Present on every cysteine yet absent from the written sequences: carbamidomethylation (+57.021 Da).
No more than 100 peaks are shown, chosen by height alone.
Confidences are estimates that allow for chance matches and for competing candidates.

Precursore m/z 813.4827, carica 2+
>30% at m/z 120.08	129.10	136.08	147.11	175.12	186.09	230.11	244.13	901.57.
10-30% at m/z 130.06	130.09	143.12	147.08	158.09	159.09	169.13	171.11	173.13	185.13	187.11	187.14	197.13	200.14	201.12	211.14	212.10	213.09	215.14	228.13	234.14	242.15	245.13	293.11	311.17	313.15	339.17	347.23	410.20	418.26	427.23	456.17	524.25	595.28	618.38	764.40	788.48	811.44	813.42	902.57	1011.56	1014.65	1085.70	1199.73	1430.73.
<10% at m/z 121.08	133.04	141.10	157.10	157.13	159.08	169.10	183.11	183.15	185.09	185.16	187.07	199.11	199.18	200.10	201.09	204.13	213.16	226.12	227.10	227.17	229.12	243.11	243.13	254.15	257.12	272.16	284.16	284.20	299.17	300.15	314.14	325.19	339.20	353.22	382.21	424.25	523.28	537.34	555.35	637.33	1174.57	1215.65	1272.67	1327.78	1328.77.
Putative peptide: ANLGANAILGISLAISK - high, 99%
Modifications: none; Calculated mass: 1624.9512 Da; Precursor error: -0.2 ppm; Matched intensity: 35%; Cleavages seen: 12 of 16; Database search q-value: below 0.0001; Residues whose order the peaks leave open: A1-N2, G4-A5, G10-I11, S12-L13
Interpreted peaks:
- 186.09: b2
- 129.10: y1-H2O
- 901.57: y9
- 147.11: y1
- 788.48: y8
- 618.38: y6
- 234.14: y2
- 595.28: b7-NH3
- 1014.65: y10
- 130.09: y1-NH3
- 242.15: int(LGA)
- 524.25: b6-NH3
- 410.20: b5-NH3
- 418.26: y4
- 1199.73: y12
- 902.57: y9+i
- 158.09: a2
- 427.23: b5
- 339.17: b4-NH3
- 1085.70: y11
- 347.23: y3
- 284.20: int(ILG)
- 314.14: int(GANA)
- 1327.78: y14
- 299.17: b3
- 254.15: int(SLA-H2O)
- 1328.77: y14+i
- 257.12: int(ANA)
- 243.11: int(GAN)
- 272.16: int(SLA)
Probable second peptide in the scan: VPSAGGFSLGFLYGVR/2 at m/z 813.94, with y1 175.12, b2 197.13, b3 284.16, y7 811.44, y9 1011.56, y11 1215.65, y12 1272.67, y14 1430.73

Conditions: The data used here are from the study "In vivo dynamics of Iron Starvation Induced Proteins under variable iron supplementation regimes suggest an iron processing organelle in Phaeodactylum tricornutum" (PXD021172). Species: Phaeodactylum tricornutum. Recorded for this sample: material: cells. Peptides were generated by digestion with trypsin. The experiment used Q Exactive Plus as its mass spectrometer.